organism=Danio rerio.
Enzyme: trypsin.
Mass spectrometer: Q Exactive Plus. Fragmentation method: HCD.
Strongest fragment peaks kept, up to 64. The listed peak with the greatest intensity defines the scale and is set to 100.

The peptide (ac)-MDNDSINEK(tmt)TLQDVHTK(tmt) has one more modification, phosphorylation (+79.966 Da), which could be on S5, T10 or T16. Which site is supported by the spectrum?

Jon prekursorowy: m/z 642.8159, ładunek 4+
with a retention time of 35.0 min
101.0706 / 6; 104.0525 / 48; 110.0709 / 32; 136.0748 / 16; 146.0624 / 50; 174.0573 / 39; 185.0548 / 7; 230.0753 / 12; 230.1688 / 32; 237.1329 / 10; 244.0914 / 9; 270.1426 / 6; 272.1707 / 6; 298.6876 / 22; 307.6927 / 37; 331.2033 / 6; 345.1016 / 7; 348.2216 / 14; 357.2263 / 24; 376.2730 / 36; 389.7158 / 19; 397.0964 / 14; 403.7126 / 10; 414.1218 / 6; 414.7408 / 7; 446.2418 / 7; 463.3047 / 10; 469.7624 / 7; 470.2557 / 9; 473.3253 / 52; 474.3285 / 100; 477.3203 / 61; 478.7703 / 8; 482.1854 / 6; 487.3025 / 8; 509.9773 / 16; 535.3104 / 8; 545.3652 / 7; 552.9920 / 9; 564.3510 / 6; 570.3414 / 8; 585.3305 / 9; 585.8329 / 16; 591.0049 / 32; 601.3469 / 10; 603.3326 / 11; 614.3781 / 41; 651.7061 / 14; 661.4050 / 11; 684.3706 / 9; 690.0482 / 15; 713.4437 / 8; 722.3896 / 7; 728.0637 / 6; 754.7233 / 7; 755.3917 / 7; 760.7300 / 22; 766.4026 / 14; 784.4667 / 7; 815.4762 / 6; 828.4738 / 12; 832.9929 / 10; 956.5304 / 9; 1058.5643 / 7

Localization to S5 is in line with y9^3 at 509.9773, y8^2 at 585.8329 and y11^3 at 591.0049; localization to T10 is not. Modification at S5 explains y3^2 at 307.6927, y2 at 477.3203 and y3 at 614.3781; modification at T16 does not. It is on S5, making the peptide (ac)-MDNDS(ph)INEK(tmt)TLQDVHTK(tmt).

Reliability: 98%
Fragment annotation:
376.2730 → y1
477.3203 → y2
614.3781 → y3
307.6927 → y3^2
713.4437 → y4
357.2263 → y4^2
828.4738 → y5
414.7408 → y5^2
956.5304 → y6
478.7703 → y6^2
535.3104 → y7^2
585.8329 → y8^2
509.9773 → y9^3
552.9920 → y10^3
591.0049 → y11^3
684.3706 → y13^3
174.0573 → b1
298.6876 → y3-18^2
348.2216 → y4-18^2
469.7624 → y6-18^2
470.2557 → y6-17^2
146.0624 → a1
230.0753 → int. DN
237.1329 → int. VH
244.0914 → int. NE
345.1016 → int. DND
487.3025 → int. EK(tmt)
601.3469 → int. NEK(tmt)
101.0706 → Imm-Q
104.0525 → Imm-M
110.0709 → Imm-H
230.1688 → cleaved tag